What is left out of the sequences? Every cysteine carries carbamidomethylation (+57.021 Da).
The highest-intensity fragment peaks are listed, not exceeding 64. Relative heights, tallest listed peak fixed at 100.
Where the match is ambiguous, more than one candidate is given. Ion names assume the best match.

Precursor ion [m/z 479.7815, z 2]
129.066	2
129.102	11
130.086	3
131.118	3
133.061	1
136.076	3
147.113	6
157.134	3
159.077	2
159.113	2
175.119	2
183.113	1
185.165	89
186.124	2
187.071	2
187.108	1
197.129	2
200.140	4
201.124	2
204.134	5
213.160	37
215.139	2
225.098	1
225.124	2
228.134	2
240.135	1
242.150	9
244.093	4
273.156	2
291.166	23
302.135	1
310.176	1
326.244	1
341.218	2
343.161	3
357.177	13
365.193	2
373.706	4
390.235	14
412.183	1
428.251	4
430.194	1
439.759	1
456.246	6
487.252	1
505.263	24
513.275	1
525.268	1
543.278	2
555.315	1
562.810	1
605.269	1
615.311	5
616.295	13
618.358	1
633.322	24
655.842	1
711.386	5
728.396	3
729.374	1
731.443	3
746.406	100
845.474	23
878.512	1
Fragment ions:
129.10,y1-H2O
130.09,y1-NH3
147.11,y1
185.17,a2
186.12,y2-H2O
187.11,y2-NH3
204.13,y2
213.16,b2
242.15,int. LQ
244.09,int. QD
273.16,y3-H2O
291.17,y3
302.14,int. DVS
326.24,b3
341.22,int. VLQ
343.16,int. QDV
357.18,int. LQD
365.19,y7-NH3++
373.71,y7++
390.24,y4
430.19,int. QDVS
456.25,int. VLQD
487.25,y5-H2O
505.26,y5
615.31,y6-H2O
616.30,y6-NH3
633.32,y6
728.40,y7-H2O
729.37,y7-NH3
746.41,y7
845.47,y8
Candidate peptides:
1. IVLQDVSGK, 0.99
Mods: none
Formula: C42H75N11O14
Explained intensity: 87%
From protein: Thiol-disulfide oxidoreductase ResA-like protein (SMUL_1122, A0AA86AMX0)
Residues: 42-50
Taxon: Sulfurospirillum multivorans
Precursor neutral mass: 957.548 Da

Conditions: The study's record names Sulfurospirillum multivorans and Sulfurospirillum cavolei NBRC 109482. Sample conditions: material: cells; extract: crude extract, short SDS gel cleanup. The proteins were cleaved with trypsin. Peptides were fragmented with HCD and the spectra were recorded on Orbitrap Fusion.